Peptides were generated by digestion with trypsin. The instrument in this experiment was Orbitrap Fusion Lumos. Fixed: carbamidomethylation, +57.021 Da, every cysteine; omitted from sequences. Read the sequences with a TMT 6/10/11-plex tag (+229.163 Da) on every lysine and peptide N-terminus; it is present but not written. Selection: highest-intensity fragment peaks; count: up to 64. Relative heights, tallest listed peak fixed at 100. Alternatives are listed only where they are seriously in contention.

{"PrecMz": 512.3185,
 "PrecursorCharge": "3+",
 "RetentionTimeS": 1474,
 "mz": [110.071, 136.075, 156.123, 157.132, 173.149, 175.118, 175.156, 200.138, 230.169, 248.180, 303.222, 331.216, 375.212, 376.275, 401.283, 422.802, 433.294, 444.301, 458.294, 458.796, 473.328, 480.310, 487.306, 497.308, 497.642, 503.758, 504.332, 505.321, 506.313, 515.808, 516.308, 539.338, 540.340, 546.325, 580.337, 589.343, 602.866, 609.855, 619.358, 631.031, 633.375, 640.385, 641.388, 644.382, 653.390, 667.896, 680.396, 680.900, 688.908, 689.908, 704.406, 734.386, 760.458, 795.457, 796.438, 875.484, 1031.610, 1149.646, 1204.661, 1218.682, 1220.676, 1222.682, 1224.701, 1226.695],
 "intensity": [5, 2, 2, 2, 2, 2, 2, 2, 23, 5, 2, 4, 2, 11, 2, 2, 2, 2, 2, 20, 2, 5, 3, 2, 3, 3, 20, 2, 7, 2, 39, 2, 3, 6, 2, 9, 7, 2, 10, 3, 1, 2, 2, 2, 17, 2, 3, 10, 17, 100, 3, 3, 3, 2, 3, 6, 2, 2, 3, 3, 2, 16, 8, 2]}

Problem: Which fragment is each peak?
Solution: 230.17 -> intact tag | 303.22 -> a1+ | 331.22 -> b1+ | 376.28 -> y1+ | 401.28 -> b3++ | 444.30 -> b2+ | 458.80 -> b4++ | 487.31 -> y2-NH3+ | 504.33 -> y2+ | 506.31 -> precursor-H2O+++ | 516.31 -> b5++ | 546.33 -> y5++ | 580.34 -> b6++ | 602.87 -> y6++ | 619.36 -> y3+ | 734.39 -> y4+ | 1031.61 -> b5+

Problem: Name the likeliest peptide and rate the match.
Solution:
1. TIKDDQK (near certain)

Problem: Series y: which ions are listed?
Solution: y1, y2, y3, y4, y5 and y6.

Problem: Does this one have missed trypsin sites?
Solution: 1, after K3.

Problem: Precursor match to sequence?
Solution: Theory gives m/z 512.3184; the error is then +0.1 ppm.

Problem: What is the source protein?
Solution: Apoptosis inducing factor mitochondria associated 1 (AIFM1, A0ABI7W2A8), residues 104 to 110 (not unique: other genes encoding it, 1).